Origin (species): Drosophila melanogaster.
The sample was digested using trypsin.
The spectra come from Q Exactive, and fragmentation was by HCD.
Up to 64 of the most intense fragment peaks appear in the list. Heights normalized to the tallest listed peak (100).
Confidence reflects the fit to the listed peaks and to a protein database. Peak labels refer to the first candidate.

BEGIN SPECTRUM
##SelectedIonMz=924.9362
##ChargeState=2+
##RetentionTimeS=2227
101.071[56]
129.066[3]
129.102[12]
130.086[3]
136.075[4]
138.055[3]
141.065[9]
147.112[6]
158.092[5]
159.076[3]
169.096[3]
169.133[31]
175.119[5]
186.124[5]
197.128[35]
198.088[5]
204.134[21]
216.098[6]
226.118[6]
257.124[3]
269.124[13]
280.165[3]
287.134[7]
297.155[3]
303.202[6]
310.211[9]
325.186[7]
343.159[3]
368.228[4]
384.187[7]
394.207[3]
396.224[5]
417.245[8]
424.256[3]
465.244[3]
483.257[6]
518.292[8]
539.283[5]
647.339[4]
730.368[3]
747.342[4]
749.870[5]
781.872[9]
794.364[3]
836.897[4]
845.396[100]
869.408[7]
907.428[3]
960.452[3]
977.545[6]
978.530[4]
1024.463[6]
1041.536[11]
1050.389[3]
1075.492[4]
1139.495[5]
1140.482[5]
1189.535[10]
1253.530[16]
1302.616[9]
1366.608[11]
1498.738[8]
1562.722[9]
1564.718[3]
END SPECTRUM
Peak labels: y1 at 147.112; y2 at 204.134; y3 at 303.202; y4 at 417.245; y5 at 518.292; y6 at 647.339; y7 at 794.364; y9 at 1024.463; y10 at 1139.495; y11 at 1253.530; y12 at 1366.608; y14 at 1562.722; y14++ at 781.872; b2 at 159.076; b3 at 287.134; b4 at 384.187; b5 at 483.257; y1-H2O at 129.102; y1-NH3 at 130.086; y2-H2O at 186.124; y7-CH4SO at 730.368; y10-CH4SO at 1075.492; y11-CH4SO at 1189.535; y12-CH4SO at 1302.616; y14-CH4SO at 1498.738; y14-CH4SO++ at 749.870; y15-H2O++ at 836.897; b2-H2O at 141.065; b3-H2O at 269.124; b5-H2O at 465.244; int. PVI at 310.211; int. QPV at 325.186; int. IND at 343.159; int. PVIN at 424.256; int. PVIND at 539.283; immonium Q at 101.071
Proposed sequence: ASQPVINDTEM(ox)ETNVGK, almost certain
Modifications: oxidation on M11; Formula: C75H125N21O31S; Precursor mass error: +0.4 ppm; Cleavages seen: 14 of 16; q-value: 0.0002; Protein match: Something that sticks like glue, isoform A (snama, Q9XZ21); Location: 789-805; Organism: Drosophila melanogaster; Order not shown by the fragments: A1-S2, T9-E10